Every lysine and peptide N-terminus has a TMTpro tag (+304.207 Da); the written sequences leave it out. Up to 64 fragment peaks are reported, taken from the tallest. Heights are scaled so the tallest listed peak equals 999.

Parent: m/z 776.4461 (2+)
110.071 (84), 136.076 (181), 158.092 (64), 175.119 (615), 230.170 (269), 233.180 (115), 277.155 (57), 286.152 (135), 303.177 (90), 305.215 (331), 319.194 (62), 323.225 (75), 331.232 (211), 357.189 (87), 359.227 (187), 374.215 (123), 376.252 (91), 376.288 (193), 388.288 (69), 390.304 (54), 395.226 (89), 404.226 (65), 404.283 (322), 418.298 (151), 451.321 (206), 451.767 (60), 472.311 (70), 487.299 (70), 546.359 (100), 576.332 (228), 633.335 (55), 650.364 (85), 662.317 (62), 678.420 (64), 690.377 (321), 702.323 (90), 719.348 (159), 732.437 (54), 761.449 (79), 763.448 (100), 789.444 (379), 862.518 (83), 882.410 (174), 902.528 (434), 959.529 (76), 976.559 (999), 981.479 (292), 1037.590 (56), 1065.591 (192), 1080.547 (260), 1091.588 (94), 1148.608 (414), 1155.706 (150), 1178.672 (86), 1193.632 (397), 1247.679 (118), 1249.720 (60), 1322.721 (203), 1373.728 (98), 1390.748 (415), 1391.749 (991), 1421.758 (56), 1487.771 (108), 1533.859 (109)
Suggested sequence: VGDNVLYLAQR
Certainty: very strong, 99%
Mods: only the fixed ones; Chemical formula: C63[13C]7H115N17[15N]2O20; Monoisotopic mass: 1550.8741 Da; Explained intensity: 51%; Bonds covered: 10 of 10
Matched peaks:
mz,ion
136.076,Imm-Y
158.092,y1-NH3
175.119,y1
277.155,internal LY
286.152,y2-NH3
303.177,y2
305.215,cleaved tag
357.189,y3-NH3
374.215,y3
376.288,a1
404.283,b1
487.299,y4
576.332,b3
633.335,y5-NH3
650.364,y5
690.377,b4
761.449,a5
763.448,y6
789.444,b5
862.518,y7
902.528,b6
959.529,y8-NH3
976.559,y8
1037.590,a7
1065.591,b7
1091.588,y9
1148.608,y10
1178.672,b8
1249.720,b9

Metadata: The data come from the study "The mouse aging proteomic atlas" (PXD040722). The sample was prepared from Mus musculus. Experimental condition: strain: C57BL/6J; genotype: wild type; mixed in run: ages 6, 15, 24 and 30 months. Digested with trypsin. Run on Orbitrap Fusion Lumos.